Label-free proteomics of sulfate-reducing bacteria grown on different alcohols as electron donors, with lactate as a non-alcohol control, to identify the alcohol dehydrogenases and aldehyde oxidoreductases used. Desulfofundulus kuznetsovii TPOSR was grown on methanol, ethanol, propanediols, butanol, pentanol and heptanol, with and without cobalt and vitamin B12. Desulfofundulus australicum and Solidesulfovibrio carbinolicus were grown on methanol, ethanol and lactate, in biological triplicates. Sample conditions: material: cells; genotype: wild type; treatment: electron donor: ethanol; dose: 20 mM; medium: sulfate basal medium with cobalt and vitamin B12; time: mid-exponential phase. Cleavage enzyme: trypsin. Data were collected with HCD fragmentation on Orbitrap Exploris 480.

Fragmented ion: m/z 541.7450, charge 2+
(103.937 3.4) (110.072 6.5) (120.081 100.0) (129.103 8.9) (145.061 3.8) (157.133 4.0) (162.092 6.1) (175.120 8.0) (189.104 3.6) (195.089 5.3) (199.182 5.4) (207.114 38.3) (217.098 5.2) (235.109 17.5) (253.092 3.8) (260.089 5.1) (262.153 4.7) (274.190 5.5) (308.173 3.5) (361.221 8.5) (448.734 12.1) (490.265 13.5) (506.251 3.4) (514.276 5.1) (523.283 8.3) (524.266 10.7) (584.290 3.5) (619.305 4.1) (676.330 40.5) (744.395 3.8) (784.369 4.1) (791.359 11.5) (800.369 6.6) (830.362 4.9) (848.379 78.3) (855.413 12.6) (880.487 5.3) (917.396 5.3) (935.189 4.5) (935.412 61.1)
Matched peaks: 175.120 y1 +R, 262.153 y2 +S, 361.221 y3 +V, 490.265 y4 +E, 619.305 y5 +E, 676.330 y6 +G, 791.359 y7 +D, 848.379 y8 +G, 935.412 y9 +S, 235.109 b2 +FS, 830.362 y8-H2O, 917.396 y9-H2O, 217.098 b2-H2O, 207.114 a2, 145.061 internal SG, 260.089 internal SGD, 120.081 F immonium
ID: FSGDGEEVSR - confident, 99%
Molecular formula: C44H67N13O19
Theoretical neutral mass: 1081.4676 Da
Precursor mass error: +7.2 ppm
Bonds covered: 9 of 9
Protein: Elongation factor G (fusA, A0A4P6HLY1)
Measured neutral mass: 1081.475 Da